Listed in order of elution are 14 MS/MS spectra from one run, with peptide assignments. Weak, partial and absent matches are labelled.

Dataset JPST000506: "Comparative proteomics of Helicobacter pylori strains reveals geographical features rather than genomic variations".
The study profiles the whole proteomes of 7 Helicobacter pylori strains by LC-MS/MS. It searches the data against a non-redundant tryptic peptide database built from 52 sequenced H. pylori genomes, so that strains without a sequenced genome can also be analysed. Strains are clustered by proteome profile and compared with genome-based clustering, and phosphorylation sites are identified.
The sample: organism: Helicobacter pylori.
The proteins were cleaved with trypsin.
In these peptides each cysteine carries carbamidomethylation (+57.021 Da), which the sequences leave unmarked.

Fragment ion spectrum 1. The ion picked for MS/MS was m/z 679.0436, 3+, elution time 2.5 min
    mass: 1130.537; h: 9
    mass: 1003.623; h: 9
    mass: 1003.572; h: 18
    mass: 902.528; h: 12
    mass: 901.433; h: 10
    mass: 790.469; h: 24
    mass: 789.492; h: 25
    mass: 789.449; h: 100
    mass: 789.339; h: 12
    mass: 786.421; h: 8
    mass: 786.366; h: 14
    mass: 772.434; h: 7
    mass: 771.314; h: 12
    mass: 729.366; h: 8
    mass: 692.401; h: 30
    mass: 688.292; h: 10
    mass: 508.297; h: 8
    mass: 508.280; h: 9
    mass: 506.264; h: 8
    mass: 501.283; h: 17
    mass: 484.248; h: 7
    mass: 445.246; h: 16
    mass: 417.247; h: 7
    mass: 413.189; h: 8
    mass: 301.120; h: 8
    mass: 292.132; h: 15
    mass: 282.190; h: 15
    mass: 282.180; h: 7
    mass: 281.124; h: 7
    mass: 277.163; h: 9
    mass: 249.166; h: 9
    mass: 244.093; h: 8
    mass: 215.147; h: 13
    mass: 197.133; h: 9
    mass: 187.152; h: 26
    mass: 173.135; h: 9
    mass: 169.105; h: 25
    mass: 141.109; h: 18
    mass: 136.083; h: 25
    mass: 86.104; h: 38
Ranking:
1. TLYQNEGIITLPALYLGR [60%]
Measured neutral mass: 2034.109 Da
Ion assignments:
282.180 internal LPA
445.246 internal PALY
506.264 b4
508.280 y4
692.401 y6
772.434 y7-NH3
789.339 b7-NH3
789.449 y7
901.433 b8-H2O

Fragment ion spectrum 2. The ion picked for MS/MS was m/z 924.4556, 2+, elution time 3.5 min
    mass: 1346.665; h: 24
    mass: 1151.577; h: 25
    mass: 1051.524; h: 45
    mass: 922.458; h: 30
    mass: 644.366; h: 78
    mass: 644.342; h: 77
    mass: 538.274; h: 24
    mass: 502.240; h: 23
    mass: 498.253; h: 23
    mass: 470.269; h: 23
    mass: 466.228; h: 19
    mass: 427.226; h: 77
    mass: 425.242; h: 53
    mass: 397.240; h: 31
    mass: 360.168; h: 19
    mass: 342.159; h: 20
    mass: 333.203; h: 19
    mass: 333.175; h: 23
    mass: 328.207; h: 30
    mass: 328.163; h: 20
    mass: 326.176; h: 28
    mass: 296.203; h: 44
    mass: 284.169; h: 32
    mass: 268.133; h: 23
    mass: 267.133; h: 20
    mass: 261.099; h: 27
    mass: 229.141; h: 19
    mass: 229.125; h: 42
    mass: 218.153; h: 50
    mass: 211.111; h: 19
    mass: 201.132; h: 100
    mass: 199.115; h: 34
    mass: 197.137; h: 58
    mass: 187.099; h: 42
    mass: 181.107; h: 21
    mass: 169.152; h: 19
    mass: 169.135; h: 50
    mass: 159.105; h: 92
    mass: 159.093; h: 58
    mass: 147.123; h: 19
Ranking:
1. EVWSPVVEMFPTIDAK [90%]
Calculated mass: 1846.9175 Da; Measured neutral mass: 1846.897 Da
Ion assignments:
159.093 imm(W)
211.111 b2-H2O
218.153 y2
333.175 y3
425.242 internal PVVE
502.240 b4
644.366 y6
922.458 y8
1051.524 y9

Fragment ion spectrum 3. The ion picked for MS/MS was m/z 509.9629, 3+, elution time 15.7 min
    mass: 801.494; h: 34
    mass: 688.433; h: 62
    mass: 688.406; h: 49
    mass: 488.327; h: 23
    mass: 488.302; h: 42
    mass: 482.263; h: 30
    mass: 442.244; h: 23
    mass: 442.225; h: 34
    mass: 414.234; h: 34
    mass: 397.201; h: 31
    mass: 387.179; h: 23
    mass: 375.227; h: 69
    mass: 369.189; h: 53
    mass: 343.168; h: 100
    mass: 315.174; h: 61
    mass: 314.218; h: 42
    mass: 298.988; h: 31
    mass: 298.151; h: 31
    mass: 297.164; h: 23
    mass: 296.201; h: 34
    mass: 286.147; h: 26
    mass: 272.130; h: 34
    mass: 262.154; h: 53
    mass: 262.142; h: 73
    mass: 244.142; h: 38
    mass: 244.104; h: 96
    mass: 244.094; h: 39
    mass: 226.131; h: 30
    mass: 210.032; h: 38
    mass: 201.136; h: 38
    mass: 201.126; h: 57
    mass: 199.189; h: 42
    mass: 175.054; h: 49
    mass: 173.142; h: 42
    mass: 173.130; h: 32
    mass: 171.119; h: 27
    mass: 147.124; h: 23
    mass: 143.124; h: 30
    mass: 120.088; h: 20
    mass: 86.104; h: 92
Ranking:
1. VAGDVVDALSIIIDK [99%]
Calculated mass: 1526.8556 Da; Protein's organism: Helicobacter pylori; Measured neutral mass: 1526.867 Da
Ion assignments:
244.094 internal AGD
262.142 y2
343.168 b4
375.227 y3
442.225 b5
488.302 y4
688.433 y6
801.494 y7

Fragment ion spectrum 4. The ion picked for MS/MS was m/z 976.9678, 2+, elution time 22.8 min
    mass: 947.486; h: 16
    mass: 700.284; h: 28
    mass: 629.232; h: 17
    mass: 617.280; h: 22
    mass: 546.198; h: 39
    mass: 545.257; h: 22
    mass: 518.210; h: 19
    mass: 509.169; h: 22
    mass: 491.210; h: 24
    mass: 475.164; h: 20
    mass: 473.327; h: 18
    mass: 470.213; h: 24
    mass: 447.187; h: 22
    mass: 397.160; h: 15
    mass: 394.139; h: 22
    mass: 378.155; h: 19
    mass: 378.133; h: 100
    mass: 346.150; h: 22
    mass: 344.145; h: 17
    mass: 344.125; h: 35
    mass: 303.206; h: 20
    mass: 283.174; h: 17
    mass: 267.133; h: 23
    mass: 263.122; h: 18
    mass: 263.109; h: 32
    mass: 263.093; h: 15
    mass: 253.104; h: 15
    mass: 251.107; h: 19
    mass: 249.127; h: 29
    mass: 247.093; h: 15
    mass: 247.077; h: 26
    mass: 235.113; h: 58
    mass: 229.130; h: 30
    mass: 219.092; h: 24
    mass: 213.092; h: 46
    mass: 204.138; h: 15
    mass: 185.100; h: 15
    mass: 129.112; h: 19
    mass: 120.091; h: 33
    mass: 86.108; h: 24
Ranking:
1. IDFDMVIATPDMMAVVGK [60%]
Measured neutral mass: 1951.921 Da
Ion assignments:
204.138 y2
303.206 y3
491.210 b4
947.486 y9

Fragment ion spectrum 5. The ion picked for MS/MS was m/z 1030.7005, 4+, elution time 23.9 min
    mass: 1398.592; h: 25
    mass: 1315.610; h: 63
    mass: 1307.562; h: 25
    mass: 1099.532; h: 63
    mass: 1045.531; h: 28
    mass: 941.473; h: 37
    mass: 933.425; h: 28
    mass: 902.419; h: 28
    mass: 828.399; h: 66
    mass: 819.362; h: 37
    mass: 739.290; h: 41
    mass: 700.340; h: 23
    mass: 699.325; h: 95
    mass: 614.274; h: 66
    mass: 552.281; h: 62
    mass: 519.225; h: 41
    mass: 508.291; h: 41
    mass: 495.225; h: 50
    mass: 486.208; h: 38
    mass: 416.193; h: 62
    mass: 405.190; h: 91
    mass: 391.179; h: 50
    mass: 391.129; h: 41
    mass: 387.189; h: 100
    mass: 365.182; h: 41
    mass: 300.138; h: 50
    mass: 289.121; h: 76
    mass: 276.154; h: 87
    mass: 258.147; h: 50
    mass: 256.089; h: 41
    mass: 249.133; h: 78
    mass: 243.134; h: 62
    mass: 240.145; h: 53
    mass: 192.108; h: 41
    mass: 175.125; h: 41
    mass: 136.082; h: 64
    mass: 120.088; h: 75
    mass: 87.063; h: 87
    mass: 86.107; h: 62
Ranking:
1. SSNLCTEIFQNTAPNHYYMQIEYTDGTIEFFEEK [60%]
Measured neutral mass: 4118.773 Da
Ion assignments:
258.147 y2-H2O
276.154 y2
387.189 y3-H2O
391.129 internal CTE
405.190 y3
699.325 y5
941.473 y7
1099.532 y9
1315.610 y11

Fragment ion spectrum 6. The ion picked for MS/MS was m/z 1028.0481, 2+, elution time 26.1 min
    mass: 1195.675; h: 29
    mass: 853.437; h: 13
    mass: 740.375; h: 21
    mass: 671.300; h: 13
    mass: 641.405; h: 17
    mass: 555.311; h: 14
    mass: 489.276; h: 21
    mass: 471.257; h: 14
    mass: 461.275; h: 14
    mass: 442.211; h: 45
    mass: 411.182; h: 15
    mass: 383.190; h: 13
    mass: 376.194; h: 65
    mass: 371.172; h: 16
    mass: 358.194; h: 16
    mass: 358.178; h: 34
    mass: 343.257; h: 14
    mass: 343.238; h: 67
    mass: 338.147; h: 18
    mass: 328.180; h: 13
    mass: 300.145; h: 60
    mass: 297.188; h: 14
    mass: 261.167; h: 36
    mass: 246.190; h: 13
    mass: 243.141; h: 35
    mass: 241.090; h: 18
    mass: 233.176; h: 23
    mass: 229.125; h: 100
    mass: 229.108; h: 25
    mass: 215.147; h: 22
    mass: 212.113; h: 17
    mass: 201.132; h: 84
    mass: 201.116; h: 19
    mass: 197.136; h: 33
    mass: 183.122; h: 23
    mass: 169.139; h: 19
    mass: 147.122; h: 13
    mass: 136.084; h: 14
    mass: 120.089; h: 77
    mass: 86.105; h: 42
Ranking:
1. EVFLIEEPMAAAIGAGLPVK [90%]
Calculated mass: 2054.1122 Da; Measured neutral mass: 2054.082 Da
Ion assignments:
343.238 y3
358.178 b3-H2O
376.194 b3
489.276 b4
641.405 y7

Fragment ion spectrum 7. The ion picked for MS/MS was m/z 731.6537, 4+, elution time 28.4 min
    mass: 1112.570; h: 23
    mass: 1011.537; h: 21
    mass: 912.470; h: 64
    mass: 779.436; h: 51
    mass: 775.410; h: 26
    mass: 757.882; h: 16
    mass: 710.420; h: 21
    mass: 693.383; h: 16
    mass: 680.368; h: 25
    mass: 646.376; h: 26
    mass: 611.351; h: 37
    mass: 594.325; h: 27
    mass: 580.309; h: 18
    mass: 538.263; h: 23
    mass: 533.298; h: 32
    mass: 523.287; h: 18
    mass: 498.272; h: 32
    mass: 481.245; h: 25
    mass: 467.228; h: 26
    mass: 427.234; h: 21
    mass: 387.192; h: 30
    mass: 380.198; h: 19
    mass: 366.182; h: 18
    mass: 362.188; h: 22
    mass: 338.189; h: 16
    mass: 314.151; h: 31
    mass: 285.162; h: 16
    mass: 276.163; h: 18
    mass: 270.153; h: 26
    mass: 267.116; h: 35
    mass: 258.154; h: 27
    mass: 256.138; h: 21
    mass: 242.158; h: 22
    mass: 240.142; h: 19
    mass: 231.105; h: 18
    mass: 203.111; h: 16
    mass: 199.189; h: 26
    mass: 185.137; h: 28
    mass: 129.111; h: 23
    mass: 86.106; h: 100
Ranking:
1. IALQNAVSVSSLLLTTEATVHEIKEEK [90%]
Calculated mass: 2922.5914 Da; Protein's organism: Helicobacter pylori; Measured neutral mass: 2922.586 Da
Ion assignments:
387.192 y3-H2O
523.287 b5-NH3
533.298 y4
594.325 b6-NH3
611.351 b6
646.376 y5
693.383 b7-NH3
710.420 b7
757.882 y13^2
775.410 y6
779.436 b8-H2O
912.470 y7
1011.537 y8

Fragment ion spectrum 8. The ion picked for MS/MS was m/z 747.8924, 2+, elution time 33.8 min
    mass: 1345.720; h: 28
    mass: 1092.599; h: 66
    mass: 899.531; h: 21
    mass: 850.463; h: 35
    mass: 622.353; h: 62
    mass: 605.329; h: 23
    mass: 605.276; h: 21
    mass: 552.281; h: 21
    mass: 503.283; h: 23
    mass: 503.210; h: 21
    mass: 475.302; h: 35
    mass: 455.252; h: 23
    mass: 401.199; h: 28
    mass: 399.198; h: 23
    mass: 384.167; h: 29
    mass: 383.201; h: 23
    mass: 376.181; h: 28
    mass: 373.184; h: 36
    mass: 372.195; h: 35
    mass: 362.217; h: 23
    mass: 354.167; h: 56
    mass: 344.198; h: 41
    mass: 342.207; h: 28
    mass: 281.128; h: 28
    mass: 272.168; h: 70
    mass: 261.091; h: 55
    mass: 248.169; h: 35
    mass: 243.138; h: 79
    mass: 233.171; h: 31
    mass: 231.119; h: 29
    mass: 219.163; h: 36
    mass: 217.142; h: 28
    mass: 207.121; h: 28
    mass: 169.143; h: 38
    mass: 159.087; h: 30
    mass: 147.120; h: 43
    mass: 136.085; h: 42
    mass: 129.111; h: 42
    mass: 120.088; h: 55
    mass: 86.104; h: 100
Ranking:
1. SALMELEVFLNTK [90%]
Calculated mass: 1493.7800 Da; Measured neutral mass: 1493.770 Da
Ion assignments:
344.198 y3-H2O
605.329 y5-NH3
622.353 y5
850.463 y7
1092.599 y9

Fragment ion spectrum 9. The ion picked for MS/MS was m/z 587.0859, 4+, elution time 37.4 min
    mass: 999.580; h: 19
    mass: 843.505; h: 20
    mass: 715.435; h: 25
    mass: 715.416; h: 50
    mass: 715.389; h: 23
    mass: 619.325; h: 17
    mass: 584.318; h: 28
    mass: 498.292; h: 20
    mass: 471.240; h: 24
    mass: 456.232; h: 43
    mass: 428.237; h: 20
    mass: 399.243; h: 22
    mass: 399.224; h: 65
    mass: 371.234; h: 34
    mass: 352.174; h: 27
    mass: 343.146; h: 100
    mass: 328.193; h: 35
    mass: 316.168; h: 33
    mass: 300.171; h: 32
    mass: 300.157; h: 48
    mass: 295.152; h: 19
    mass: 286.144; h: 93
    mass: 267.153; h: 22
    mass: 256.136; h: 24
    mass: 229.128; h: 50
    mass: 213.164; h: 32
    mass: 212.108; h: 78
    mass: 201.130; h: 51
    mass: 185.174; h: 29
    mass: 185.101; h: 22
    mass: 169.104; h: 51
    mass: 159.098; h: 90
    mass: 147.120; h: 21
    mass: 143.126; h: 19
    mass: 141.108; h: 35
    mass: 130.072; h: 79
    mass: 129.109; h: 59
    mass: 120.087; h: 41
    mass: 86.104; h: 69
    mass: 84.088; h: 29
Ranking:
1. VADLVLWSPAFFGVKPNMIIK [90%]
Calculated mass: 2344.3017 Da; Protein's organism: Helicobacter pylori; Measured neutral mass: 2344.314 Da
Ion assignments:
286.144 b3
399.224 b4
498.292 b5
715.416 y6
843.505 y7

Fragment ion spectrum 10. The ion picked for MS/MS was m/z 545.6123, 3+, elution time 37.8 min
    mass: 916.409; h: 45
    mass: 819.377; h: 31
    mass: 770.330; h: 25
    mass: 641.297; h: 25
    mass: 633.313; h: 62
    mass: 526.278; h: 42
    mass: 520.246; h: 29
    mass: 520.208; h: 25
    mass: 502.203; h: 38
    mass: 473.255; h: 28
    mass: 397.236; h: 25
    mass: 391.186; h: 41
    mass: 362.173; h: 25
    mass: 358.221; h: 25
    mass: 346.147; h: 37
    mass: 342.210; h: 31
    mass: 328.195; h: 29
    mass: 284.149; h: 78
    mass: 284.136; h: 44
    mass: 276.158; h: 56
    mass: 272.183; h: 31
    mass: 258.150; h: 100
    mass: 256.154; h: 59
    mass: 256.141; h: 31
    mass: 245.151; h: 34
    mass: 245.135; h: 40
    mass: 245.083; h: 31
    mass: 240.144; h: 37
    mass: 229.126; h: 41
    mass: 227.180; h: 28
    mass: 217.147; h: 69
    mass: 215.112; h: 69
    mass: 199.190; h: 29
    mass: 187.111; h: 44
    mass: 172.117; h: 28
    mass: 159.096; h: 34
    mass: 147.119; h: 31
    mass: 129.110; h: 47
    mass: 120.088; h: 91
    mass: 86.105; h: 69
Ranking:
1. MLIDVFPWIEDEK [99%]
Calculated mass: 1633.8062 Da; Protein's organism: Helicobacter pylori; Measured neutral mass: 1633.815 Da
Ion assignments:
245.135 b2
258.150 y2-H2O
276.158 y2
358.221 b3
391.186 y3
473.255 b4
633.313 y5
819.377 y6

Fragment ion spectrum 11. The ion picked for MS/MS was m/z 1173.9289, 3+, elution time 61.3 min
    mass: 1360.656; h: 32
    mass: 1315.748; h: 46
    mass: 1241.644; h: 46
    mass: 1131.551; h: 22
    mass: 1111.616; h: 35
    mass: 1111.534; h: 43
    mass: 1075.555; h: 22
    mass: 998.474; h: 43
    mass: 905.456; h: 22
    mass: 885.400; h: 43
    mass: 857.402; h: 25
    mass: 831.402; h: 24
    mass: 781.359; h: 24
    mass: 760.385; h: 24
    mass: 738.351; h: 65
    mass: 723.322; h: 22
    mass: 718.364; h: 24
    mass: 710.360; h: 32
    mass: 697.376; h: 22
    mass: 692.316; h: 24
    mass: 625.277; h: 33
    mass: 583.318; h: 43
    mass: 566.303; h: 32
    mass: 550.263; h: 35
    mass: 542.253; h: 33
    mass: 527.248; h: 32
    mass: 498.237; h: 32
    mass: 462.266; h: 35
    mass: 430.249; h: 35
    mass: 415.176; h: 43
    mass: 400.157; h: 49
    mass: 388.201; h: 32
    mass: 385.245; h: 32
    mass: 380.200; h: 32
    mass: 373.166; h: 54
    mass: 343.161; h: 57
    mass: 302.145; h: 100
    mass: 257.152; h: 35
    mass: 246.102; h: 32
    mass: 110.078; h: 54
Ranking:
1. DSVALDHFLIEHGINSVDIEGIGKNDLMNLLK [60%]
Measured neutral mass: 3518.765 Da
Ion assignments:
373.166 b4
738.351 b7
831.402 b15^2
885.400 b8
998.474 b9
1131.551 b21^2
1315.748 y12

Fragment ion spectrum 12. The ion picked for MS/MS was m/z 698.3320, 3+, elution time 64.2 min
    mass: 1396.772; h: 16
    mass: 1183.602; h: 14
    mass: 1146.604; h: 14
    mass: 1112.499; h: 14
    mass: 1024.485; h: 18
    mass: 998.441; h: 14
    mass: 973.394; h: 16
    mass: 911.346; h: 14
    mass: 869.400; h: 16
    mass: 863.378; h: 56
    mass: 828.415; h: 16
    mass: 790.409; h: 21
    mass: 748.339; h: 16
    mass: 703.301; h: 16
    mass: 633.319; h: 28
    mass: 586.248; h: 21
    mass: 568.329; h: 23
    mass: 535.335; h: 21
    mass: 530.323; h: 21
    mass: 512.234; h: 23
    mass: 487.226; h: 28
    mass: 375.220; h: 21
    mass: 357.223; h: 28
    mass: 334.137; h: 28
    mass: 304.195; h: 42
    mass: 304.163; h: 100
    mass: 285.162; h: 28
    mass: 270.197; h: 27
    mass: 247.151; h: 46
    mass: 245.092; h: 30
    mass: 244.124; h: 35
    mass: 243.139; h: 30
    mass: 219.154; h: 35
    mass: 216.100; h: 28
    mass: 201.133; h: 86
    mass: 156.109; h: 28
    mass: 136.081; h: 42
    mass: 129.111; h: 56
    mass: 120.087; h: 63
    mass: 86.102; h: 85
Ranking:
1. FVGLVIDEDNQDDLTDER [60%]
Measured neutral mass: 2091.974 Da
Ion assignments:
304.163 b3
633.319 y5
748.339 y6
863.378 y7

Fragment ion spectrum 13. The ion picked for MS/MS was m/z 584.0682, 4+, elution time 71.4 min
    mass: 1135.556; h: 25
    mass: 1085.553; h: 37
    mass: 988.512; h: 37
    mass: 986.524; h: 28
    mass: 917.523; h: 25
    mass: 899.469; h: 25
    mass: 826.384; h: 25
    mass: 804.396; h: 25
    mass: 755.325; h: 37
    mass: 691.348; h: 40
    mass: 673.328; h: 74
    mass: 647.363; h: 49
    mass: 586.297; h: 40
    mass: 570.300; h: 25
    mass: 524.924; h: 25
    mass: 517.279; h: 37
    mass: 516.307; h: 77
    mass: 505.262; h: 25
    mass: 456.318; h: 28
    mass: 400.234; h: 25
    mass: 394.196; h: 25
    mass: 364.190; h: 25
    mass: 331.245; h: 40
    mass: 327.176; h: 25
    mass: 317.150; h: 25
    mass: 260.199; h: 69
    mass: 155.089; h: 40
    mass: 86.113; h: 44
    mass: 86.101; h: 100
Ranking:
1. KLGSMSSLISMIPGLGNMANALK [90%]
Calculated mass: 2332.2317 Da; Protein's organism: Helicobacter pylori; Measured neutral mass: 2332.244 Da
Ion assignments:
260.199 y2
516.307 y5
517.279 b5
586.297 b6-H2O
647.363 y6
673.328 b7-H2O
691.348 b7
917.523 b9
986.524 b10-H2O
988.512 y10
1085.553 b22-NH3^2

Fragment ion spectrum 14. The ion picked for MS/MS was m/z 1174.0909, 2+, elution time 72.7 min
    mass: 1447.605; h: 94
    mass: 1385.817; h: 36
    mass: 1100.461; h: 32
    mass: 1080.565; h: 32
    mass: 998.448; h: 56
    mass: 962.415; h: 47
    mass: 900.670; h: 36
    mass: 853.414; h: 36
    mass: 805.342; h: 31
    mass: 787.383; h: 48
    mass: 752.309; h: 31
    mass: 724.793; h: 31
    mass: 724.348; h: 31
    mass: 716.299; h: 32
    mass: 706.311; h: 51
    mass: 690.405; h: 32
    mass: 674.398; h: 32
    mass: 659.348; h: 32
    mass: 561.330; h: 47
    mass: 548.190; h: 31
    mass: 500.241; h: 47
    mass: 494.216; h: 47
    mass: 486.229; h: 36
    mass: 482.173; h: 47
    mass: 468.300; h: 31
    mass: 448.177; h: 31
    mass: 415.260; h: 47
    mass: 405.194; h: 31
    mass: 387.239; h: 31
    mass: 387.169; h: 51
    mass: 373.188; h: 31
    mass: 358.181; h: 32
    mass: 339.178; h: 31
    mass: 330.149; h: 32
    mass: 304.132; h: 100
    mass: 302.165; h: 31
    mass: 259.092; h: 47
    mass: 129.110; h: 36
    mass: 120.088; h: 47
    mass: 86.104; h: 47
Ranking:
1. SSFCITHEVGAEEILLGMLLK [60%]
Measured neutral mass: 2346.167 Da
Ion assignments:
304.132 b3-H2O
482.173 b4
962.415 b8
1100.461 b10-H2O
1385.817 y13
1447.605 b13